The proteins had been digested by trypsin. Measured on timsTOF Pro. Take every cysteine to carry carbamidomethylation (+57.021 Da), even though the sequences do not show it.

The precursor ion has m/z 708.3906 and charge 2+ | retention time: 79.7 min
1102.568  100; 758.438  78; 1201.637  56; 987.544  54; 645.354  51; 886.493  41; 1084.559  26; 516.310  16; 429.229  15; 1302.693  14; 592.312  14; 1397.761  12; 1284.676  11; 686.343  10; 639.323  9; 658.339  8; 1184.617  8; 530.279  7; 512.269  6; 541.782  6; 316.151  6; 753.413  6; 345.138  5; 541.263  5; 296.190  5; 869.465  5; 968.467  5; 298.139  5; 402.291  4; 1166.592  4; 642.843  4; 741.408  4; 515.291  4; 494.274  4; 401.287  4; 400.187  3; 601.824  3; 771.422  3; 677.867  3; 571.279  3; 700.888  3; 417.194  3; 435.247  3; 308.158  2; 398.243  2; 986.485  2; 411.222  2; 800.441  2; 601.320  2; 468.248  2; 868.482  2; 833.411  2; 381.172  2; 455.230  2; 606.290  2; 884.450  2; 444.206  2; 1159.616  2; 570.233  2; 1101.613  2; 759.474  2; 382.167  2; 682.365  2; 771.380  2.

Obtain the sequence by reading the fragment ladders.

The precursor sits at m/z 708.3906 with charge 2+, so the neutral mass is 1414.767 Da.

y ladder, read from the C-terminal end, beginning with water plus a proton (19.018):
y? 401.287: +382.269 = a gap, left open
y? 516.310: +115.023 = D
y? 645.354: +129.044 = E
y? 758.438: +113.084 = L/I
y? 886.493: +128.055 = Q
y? 987.544: +101.051 = T
y? 1102.568: +115.024 = D
y? 1201.637: +99.069 = V
y? 1302.693: +101.056 = T
Difference between MH+ and the last y ion: 113.08 = L/I

b series, N-terminal residue first, counted from a proton (1.007):
b? 429.229: +428.222 = a gap, left open
b? 530.279: +101.050 = T
b? 658.339: +128.060 = Q
b? 771.422: +113.083 = L/I

Reading, N- to C-terminus: LTVDTQLED[382.269 Da] (unresolved stretches are given as masses). Each L may be isoleucine.

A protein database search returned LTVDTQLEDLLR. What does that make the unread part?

Gap 382.269 -> LLR (382.269)
Its calculated mass is 1414.767 Da, and the precursor gives 1414.767.

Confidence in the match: 99%
Assigned peaks:
1102.568: y9
758.438: y6
1201.637: y10
987.544: y8
645.354: y5
886.493: y7
1084.559: y9-H2O
516.310: y4
429.229: b4
1302.693: y11
592.312: y10-H2O^2+
1284.676: y11-H2O
658.339: b6
1184.617: y10-NH3
530.279: b5
512.269: b5-H2O
316.151: int TVD
753.413: b7-H2O
345.138: int DTQ
869.465: y7-NH3
298.139: int TVD-H2O
642.843: y11-H2O^2+
741.408: y6-NH3
494.274: y8^2+
401.287: y3
601.824: y10^2+ iso1
771.422: b7
417.194: int TVDT
411.222: b4-H2O
601.320: y10^2+
868.482: y7-H2O
444.206: int VDTQ